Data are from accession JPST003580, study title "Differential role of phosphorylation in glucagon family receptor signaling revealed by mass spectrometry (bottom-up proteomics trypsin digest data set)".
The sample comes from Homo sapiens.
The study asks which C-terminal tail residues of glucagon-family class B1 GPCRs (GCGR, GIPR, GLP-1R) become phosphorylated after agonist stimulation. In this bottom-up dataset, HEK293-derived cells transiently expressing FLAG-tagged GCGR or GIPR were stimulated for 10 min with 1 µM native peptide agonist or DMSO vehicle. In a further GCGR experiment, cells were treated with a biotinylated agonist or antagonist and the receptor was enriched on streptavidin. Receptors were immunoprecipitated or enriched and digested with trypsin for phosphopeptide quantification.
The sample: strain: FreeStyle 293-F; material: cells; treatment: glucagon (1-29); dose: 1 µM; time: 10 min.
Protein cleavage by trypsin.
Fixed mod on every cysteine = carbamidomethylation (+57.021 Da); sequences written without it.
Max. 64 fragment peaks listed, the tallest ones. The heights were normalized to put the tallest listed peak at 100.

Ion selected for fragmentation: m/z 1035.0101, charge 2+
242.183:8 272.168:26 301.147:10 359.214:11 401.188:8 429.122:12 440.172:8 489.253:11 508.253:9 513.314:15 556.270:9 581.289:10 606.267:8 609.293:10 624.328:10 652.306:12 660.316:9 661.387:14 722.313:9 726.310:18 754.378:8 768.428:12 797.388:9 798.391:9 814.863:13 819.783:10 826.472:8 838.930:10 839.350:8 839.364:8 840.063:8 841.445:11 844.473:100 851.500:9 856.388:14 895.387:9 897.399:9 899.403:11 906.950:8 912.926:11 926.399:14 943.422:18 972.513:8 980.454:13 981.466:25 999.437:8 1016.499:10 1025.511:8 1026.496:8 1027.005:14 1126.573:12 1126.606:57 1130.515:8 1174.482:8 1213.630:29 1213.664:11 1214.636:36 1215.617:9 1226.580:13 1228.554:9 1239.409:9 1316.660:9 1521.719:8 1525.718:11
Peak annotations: 844.473 y(7), 1126.606 y(10), 1214.636 y(11) 13C, 1213.630 y(11), 272.168 y(2), 943.422 b(8), 513.314 y(4), 856.388 b(7), 926.399 b(8)-NH3, 1027.005 precursor-NH3++ 13C, 652.306 b(6)-H2O, 912.926 y(16)-NH3++, 556.270 b(5), 839.364 b(7)-NH3, 1026.496 precursor-NH3++, 826.472 y(7)-H2O, 972.513 y(8)
Top hit: NIAEQNWSPGQPSFLQPR
Chance of being right: 0.90
Modified residues: none; Calculated monoisotopic mass: 2068.0126 Da; Precursor mass error: -3.4 ppm; Intensity explained: 45%; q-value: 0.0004; Precursor neutral mass: 2068.006 Da; Cleavage: one end was not made by the enzyme; Residues the ladder does not order: N1-Q5, N6-W7, P9-G10, P12-F14, L15-Q16, P17-R18